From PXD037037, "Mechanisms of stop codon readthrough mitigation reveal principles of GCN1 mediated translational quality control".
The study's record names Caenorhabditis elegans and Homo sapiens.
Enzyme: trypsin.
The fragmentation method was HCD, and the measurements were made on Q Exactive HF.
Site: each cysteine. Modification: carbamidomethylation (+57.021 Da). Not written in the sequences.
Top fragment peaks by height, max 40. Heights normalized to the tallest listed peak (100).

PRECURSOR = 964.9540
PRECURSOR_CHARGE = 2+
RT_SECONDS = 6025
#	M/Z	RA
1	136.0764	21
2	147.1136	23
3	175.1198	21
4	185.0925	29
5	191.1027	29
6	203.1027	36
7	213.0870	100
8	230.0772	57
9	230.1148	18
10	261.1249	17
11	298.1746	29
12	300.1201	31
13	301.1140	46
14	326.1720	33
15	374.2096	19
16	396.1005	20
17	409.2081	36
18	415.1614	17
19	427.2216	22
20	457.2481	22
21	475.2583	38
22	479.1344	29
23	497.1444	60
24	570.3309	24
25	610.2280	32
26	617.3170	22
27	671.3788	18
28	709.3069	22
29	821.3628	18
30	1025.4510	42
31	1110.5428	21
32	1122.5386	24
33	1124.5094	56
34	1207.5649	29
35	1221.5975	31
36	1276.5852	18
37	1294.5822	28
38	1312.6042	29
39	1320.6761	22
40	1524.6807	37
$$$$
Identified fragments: y2 = 191.1027, b2 = 230.0772, internal SPD = 300.1201, b3 = 301.1140, internal PDI = 326.1720, b4 = 415.1614, internal PDIT = 427.2216, y6 = 617.3170, b8 = 821.3628, b10 = 1025.4510, b11 = 1124.5094, b12-H2O = 1207.5649, b13-H2O = 1294.5822, b13 = 1312.6042, b15 = 1524.6807
Best candidate: NDANPATHGFVTSPDITTA, 99%
Theoretical neutral mass: 1927.8912 Da
Bond coverage: 9 of 18
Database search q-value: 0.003
Protein match: Probable aconitate hydratase, mitochondrial (aco-2, P34455)
Protein positions: 477-495
Protein's organism: Caenorhabditis elegans
Neutral mass: 1927.893 Da
Specificity: one end was not made by the enzyme
Residues the ladder does not order: N1-D2, P5-H8, G9-F10, T12-S13, P14-D15, I16-T17, T18-A19